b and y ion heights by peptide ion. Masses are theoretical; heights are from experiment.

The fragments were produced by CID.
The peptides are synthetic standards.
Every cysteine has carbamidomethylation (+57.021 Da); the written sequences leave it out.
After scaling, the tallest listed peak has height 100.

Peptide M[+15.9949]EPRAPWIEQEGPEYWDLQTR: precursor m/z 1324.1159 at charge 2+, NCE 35
404.225 1 y3
517.309 14 y4
530.239 1 b4
601.276 1 b5
632.336 1 y5
697.323 1 y11²⁺
698.329 1 b6
720.832 1 b12²⁺
818.416 1 y6
882.415 1 y14²⁺
884.408 1 b7
915.412 1 b15²⁺
975.455 1 y15²⁺
981.479 6 y7
997.492 1 b8
1008.451 1 b16²⁺
1023.981 1 y16²⁺
1110.521 1 y8
1122.507 1 b18²⁺
1126.535 3 b9
1186.536 100 b19²⁺
1207.574 2 y9
1250.598 1 y20²⁺
1254.594 1 b10
1264.596 11 y10
1383.636 4 b11
1393.638 1 y11
1440.658 1 b12
1521.697 3 y12
1650.740 1 y13
1666.753 2 b14
1763.823 1 y14
1829.816 1 b15
1949.903 1 y15

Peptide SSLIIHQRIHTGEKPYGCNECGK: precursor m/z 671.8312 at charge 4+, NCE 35
204.134 1 y2
247.107 1 y4²⁺
288.155 12 b3
312.519 1 b8³⁺
326.195 2 b6²⁺
350.214 1 b9³⁺
364.165 8 y3
384.144 3 y6²⁺
390.224 2 b7²⁺
401.239 13 b4
412.655 1 y7²⁺
447.857 1 y11³⁺
468.275 11 b8²⁺
493.208 4 y4
494.187 4 y8²⁺
500.547 5 y13³⁺
514.324 5 b5
524.817 13 b9²⁺
534.302 4 b14³⁺
542.713 34 y9²⁺
546.233 3 y14³⁺
566.653 3 b15³⁺
593.346 17 b10²⁺
606.760 20 y10²⁺
607.250 20 y5
621.008 3 b16³⁺
635.961 36 y16³⁺
640.015 10 b17³⁺
651.382 11 b6
678.648 4 y17³⁺
693.358 4 b18³⁺
699.792 7 y12²⁺
724.334 100 y18³⁺
736.902 3 b13²⁺
750.316 22 y13²⁺
767.281 6 y6
774.387 7 b20³⁺
779.441 4 b7
799.723 75 y20³⁺
800.950 25 b14²⁺
818.846 20 y14²⁺
824.303 17 y7
827.730 7 b21³⁺
837.418 31 y21³⁺
846.737 5 b22³⁺
849.476 4 b15²⁺
866.429 10 y22³⁺
875.388 3 y15²⁺
935.542 2 b8
953.438 3 y16²⁺
959.518 3 b17²⁺
987.366 6 y8
1017.468 4 y17²⁺
1039.534 1 b18²⁺
1048.626 5 b9
1084.419 23 y9
1096.555 1 b19²⁺
1142.539 1 y19²⁺
1161.076 1 b20²⁺
1185.685 1 b10
1212.514 1 y10
1299.139 1 y22²⁺
1398.578 1 y12
1499.625 1 y13

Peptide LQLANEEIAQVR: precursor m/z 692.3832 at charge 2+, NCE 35
242.150 38 b2
274.187 14 y2
355.234 21 b3
358.208 1 y6²⁺
402.246 34 y3
426.271 11 b4
473.283 78 y4
515.270 1 y9²⁺
540.314 7 b5
571.812 17 y10²⁺
586.367 33 y5
635.841 8 y11²⁺
669.357 14 b6
715.410 46 y6
798.399 9 b7
844.452 27 y7
911.483 21 b8
958.495 58 y8
982.520 14 b9
1029.532 64 y9
1110.579 14 b10
1142.616 100 y10
1209.647 15 b11

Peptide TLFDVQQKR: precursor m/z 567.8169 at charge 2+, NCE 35
175.119 5 y1
215.139 11 b2
280.169 1 y4²⁺
303.214 4 y2
329.703 13 y5²⁺
362.207 3 b3
387.217 6 y6²⁺
431.272 10 y3
460.751 95 y7²⁺
477.234 10 b4
517.293 14 y8²⁺
559.331 100 y4
576.303 2 b5
658.399 18 y5
704.361 2 b6
773.426 21 y6
832.420 1 b7
920.495 32 y7
960.515 2 b8
1033.579 1 y8

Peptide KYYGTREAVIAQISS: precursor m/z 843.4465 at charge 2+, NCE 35
292.166 1 b2
306.166 1 y3
434.225 2 y4
455.229 1 b3
485.243 1 b8²⁺
505.262 4 y5
512.250 1 b4
534.777 3 b9²⁺
537.301 1 y10²⁺
591.319 8 b10²⁺
613.298 4 b5
616.336 1 y12²⁺
618.346 4 y6
626.838 6 b11²⁺
690.867 78 b12²⁺
717.414 2 y7
747.409 100 b13²⁺
769.399 4 b6
779.399 5 y14²⁺
788.451 1 y8
790.925 47 b14²⁺
898.442 3 b7
917.494 1 y9
969.479 8 b8
1068.547 26 b9
1073.595 1 y10
1174.643 1 y11
1181.631 39 b10
1231.664 4 y12
1252.668 19 b11
1380.727 6 b12
1394.727 6 y13
1493.811 1 b13
1557.791 4 y14

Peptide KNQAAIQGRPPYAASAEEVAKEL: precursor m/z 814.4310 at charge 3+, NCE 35
243.145 3 b2
257.143 1 b5²⁺
261.145 1 y2
280.176 1 y5²⁺
371.204 1 b3
377.714 1 b7²⁺
389.239 6 y3
406.225 1 b8²⁺
409.219 1 y7²⁺
442.241 1 b4
460.277 3 y4
484.275 3 b9²⁺
488.253 1 y9²⁺
513.278 3 b5
523.772 1 y10²⁺
559.290 2 y11²⁺
559.345 2 y5
581.328 1 b11²⁺
626.362 4 b6
640.822 1 y12²⁺
662.860 2 b12²⁺
688.388 3 y6
689.348 1 y13²⁺
698.378 4 b13²⁺
733.897 6 b14²⁺
737.875 5 y14²⁺
754.421 3 b7
777.413 9 b15²⁺
817.430 1 y7
844.436 7 y16²⁺
877.453 15 b17²⁺
888.467 1 y8
908.465 7 y17²⁺
941.974 36 b18²⁺
965.007 13 y18²⁺
967.543 5 b9
975.499 2 y9
991.508 52 b19²⁺
1000.526 14 y19²⁺
1027.027 100 b20²⁺
1036.045 14 y20²⁺
1046.536 1 y10
1064.596 1 b10
1091.074 34 b21²⁺
1100.074 11 y21²⁺
1117.573 1 y11
1155.595 1 b22²⁺
1157.095 49 y22²⁺
1280.637 1 y12
1324.712 1 b12
1377.690 1 y13
1395.749 1 b13
1466.786 1 b14
1474.742 2 y14
1553.818 1 b15
1624.855 1 b16
1687.865 1 y16
1815.924 1 y17
1882.941 1 b18

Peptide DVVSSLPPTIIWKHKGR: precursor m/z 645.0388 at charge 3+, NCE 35
215.103 7 b2
232.140 1 y2
249.151 1 y4²⁺
313.198 1 y5²⁺
314.171 8 b3
360.235 1 y3
401.203 3 b4
406.238 1 y6²⁺
462.780 2 y7²⁺
488.235 2 b5
497.294 2 y4
519.322 2 y8²⁺
569.846 5 y9²⁺
601.319 14 b6
618.372 6 y10²⁺
625.389 5 y5
666.899 60 y11²⁺
698.372 2 b7
723.441 23 y12²⁺
766.957 34 y13²⁺
787.440 1 b14²⁺
810.473 100 y14²⁺
811.469 15 y6
851.488 2 b15²⁺
860.007 62 y15²⁺
879.999 2 b16²⁺
896.472 1 b9
909.541 1 y16²⁺
924.553 1 y7
1009.556 1 b10
1037.637 1 y8
1122.641 1 b11
1138.684 1 y9
1235.737 1 y10
1332.790 1 y11

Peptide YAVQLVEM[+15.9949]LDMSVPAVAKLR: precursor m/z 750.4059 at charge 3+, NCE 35
235.108 8 b2
244.171 2 y4²⁺
288.203 2 y2
293.705 1 y5²⁺
329.224 2 y6²⁺
334.176 6 b3
377.750 11 y7²⁺
416.298 3 y3
427.285 4 y8²⁺
462.235 9 b4
487.335 7 y4
536.321 2 y10²⁺
575.319 17 b5
586.404 9 y5
650.376 4 y12²⁺
657.441 10 y6
674.387 19 b6
723.894 31 y13²⁺
754.493 8 y7
788.415 59 y14²⁺
803.430 8 b7
837.950 100 y15²⁺
853.562 4 y8
894.492 71 y16²⁺
940.594 7 y9
950.465 10 b8
958.521 86 y17²⁺
981.507 8 b18²⁺
1008.055 61 y18²⁺
1038.049 5 b19²⁺
1043.574 14 y19²⁺
1063.549 1 b9
1071.634 3 y10
1178.576 1 b10
1186.661 1 y11
1299.745 1 y12
1309.617 1 b11
1396.649 1 b12
1446.781 1 y13
1495.717 1 b13
1575.823 1 y14

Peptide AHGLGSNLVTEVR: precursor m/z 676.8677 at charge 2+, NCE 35
209.103 17 b2
262.135 1 b6²⁺
266.125 12 b3
274.187 10 y2
319.156 1 b7²⁺
379.209 10 b4
403.230 3 y3
425.233 1 b9²⁺
436.230 5 b5
459.256 2 y8²⁺
475.756 1 b10²⁺
487.767 2 y9²⁺
504.278 18 y4
523.262 3 b6
540.278 1 b11²⁺
544.309 1 y10²⁺
589.812 1 b12²⁺
603.346 11 y5
637.305 4 b7
641.349 53 y12²⁺
716.430 6 y6
750.389 9 b8
830.473 8 y7
849.458 16 b9
917.505 12 y8
950.505 4 b10
974.527 52 y9
1079.548 11 b11
1087.611 15 y10
1144.632 100 y11
1178.616 5 b12

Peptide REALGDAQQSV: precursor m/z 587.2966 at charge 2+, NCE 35
205.118 11 y2
286.151 3 b2
321.664 1 b6²⁺
333.177 10 y3
357.182 11 b7²⁺
357.188 11 b3
421.212 5 b8²⁺
461.235 5 y4
470.272 19 b4
485.241 26 b9²⁺
527.294 4 b5
528.757 100 b10²⁺
532.273 6 y5
642.321 13 b6
647.299 2 y6
704.321 11 y7
713.358 15 b7
817.405 7 y8
841.416 30 b8
888.442 2 y9
969.475 32 b9
1056.507 1 b10

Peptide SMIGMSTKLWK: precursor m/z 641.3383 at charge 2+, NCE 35
219.080 17 b2
332.164 8 b3
333.192 11 y2
338.213 2 y5²⁺
389.185 7 b4
446.276 11 y3
447.249 5 y7²⁺
475.246 29 b9²⁺
475.760 29 y8²⁺
520.226 59 b5
532.302 100 y9²⁺
568.286 8 b10²⁺
574.371 12 y4
607.258 5 b6
675.419 17 y5
708.305 6 b7
762.451 40 y6
836.400 16 b8
893.491 13 y7
949.485 54 b9
950.513 99 y8
1063.597 27 y9
1135.564 29 b10

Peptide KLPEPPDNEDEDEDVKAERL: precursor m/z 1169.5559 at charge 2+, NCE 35
339.239 1 b3
417.246 1 y3
468.282 4 b4
488.283 2 y4
565.334 1 b5
568.267 1 b10²⁺
602.296 1 y10²⁺
616.378 3 y5
662.387 1 b6
715.446 16 y6
724.331 1 y12²⁺
777.414 7 b7
781.352 1 y13²⁺
812.336 1 b14²⁺
830.473 3 y7
838.866 2 y14²⁺
861.871 1 b15²⁺
887.392 2 y15²⁺
891.457 1 b8
935.919 100 y16²⁺
959.516 12 y8
961.437 1 b17²⁺
1000.440 1 y17²⁺
1020.500 2 b9
1025.958 1 b18²⁺
1048.966 46 y18²⁺
1074.543 3 y9
1104.009 3 b19²⁺
1105.508 15 y19²⁺
1135.527 6 b10
1203.585 9 y10
1264.569 1 b11
1318.612 3 y11
1379.596 5 b12
1447.655 1 y12
1508.639 1 b13
1561.698 13 y13
1623.666 6 b14
1676.725 1 y14
1722.734 1 b15
1773.777 2 y15
1850.829 1 b16
1870.830 14 y16
1921.866 1 b17
1999.873 1 y17

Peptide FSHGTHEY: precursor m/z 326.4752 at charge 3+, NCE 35
182.081 10 y1
186.587 3 b3²⁺
215.098 1 b4²⁺
235.108 1 b2
275.119 1 y4²⁺
303.630 4 y5²⁺
311.124 34 y2
334.151 16 b6²⁺
372.159 4 y6²⁺
372.167 4 b3
398.672 28 b7²⁺
415.675 100 y7²⁺
448.183 1 y3
530.236 1 b5
549.230 1 y4
606.252 3 y5
667.295 1 b6